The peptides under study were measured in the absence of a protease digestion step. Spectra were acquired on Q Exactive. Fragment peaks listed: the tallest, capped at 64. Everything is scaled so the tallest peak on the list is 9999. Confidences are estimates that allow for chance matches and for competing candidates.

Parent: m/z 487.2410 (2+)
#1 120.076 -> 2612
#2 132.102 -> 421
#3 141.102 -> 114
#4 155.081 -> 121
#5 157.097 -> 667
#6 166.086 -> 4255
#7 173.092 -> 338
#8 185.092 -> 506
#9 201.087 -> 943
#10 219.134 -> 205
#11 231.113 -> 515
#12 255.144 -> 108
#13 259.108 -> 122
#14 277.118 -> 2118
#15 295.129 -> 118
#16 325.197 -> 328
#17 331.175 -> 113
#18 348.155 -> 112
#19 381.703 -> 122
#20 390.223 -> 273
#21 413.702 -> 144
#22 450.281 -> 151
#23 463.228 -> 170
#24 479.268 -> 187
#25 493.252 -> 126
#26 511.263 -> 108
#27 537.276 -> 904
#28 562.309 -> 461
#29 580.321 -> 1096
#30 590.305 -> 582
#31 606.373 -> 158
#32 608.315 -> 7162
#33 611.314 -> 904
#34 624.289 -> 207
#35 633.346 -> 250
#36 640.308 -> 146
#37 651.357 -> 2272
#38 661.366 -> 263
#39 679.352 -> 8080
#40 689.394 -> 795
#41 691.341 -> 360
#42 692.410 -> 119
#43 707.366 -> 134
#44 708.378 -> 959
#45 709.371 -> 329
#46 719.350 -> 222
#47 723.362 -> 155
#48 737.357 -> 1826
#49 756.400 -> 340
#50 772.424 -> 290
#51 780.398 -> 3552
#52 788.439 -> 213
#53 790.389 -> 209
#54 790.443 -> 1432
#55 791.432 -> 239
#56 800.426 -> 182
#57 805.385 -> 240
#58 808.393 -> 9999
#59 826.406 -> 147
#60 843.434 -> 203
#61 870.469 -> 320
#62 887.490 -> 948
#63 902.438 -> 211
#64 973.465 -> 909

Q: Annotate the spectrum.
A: 166.086: y1 | 295.129: y2 | 805.385: y7 | 902.438: y8 | 325.197: b3 | 479.268: b5 | 608.315: b6 | 679.352: b7 | 808.393: b8 | 277.118: y2-H2O | 348.155: y3-H2O | 590.305: b6-H2O | 331.175: b7-H2O^2+ | 790.389: b8-H2O | 141.102: a2 | 580.321: a6 | 651.357: a7 | 780.398: a8 | 155.081: internal-GP | 173.092: internal-EA-CO | 201.087: internal-EA | 537.276: internal-PRGPE

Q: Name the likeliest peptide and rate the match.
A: {"APRGPEAEF": "99%"}